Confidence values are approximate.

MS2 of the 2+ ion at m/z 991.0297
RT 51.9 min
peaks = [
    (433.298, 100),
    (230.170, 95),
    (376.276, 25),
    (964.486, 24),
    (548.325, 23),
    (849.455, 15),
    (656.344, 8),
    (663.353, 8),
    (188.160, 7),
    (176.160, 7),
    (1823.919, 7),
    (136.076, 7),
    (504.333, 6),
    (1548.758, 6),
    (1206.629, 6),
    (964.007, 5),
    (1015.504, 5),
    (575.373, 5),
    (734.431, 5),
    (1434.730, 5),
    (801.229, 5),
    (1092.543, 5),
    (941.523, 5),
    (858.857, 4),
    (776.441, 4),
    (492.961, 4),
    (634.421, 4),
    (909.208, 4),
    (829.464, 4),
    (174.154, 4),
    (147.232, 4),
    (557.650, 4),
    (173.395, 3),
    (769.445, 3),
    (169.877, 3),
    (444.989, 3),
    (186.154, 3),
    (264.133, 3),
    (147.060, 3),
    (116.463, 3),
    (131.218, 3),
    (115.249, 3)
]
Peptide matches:
1) (+229.16)-LYK(+100.02)DDQLLDDGK(+229.16)	fairly confident, 90%
Chemical formula: C82[13C]8H143N17[15N]2O30
Error: -0.4 ppm
Bonds covered: 9 of 11
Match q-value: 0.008
From protein: Elongin-B (Elob, P62869)
Neutral mass: 1980.045 Da
Order taken from the database: L1-K3
Annotated peaks: y2 = 433.298, intact tag = 230.170, y1 = 376.276, b5 = 964.486, y3 = 548.325, b4 = 849.455, y4 = 663.353, imm Y = 136.076, b10 = 1548.758, b3 = 734.431, b6 = 1092.543, y5 = 776.441

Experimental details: Derived from Mus musculus. Conditions of this sample: strain: C57BL/6 background; material: tibialis anterior muscle; health: mixed: healthy and Duchenne muscular dystrophy models; time: 16 weeks of age; multiplexed genotypes: wild type, mdx, mdx52 (3 mice each); fraction: IEF fraction 01. Proteins were proteolysed with trypsin. Spectra were acquired by HCD fragmentation; the instrument was Q Exactive.